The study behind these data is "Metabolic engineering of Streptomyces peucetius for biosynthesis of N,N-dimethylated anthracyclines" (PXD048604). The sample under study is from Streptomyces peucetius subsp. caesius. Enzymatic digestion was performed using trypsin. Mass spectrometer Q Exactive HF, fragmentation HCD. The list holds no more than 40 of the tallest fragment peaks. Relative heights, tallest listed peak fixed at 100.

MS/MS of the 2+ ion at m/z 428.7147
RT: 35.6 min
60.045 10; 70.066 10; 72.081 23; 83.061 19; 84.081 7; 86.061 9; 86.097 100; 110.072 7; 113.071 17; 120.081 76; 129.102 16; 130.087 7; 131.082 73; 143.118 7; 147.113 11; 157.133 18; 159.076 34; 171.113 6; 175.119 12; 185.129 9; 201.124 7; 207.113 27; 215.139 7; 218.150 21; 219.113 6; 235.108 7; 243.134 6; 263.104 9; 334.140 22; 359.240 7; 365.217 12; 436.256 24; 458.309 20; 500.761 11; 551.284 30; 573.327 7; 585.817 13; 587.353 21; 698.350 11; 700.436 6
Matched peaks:
imm. S	60.045
imm. K-NH3	84.081
imm. F	120.081
y1-H2O	129.102
y1-NH3	130.087
a2	131.082
y1	147.113
b2	159.076
y2-NH3	201.124
int(SF-CO)	207.113
y2	218.150
int(AF)	219.113
int(SF)	235.108
int(FD)	263.104
int(FDA)	334.140
y3	365.217
y4	436.256
y5	551.284
y6	698.350
Putative peptide: ASFDAFAK
Confidence: 99%
PTMs: none | Molecular formula: C40H57N9O12 | Monoisotopic mass: 855.4127 Da | Matched intensity: 55% | Bonds covered: 6 of 7 | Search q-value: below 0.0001 | Protein: Small ribosomal subunit protein bS16 (rpsP, A0ABY6ICD4) | Position in protein: 104-111 | Species: Streptomyces peucetius | Precursor neutral mass: 855.415 Da | Residues the ladder does not order: A1-S2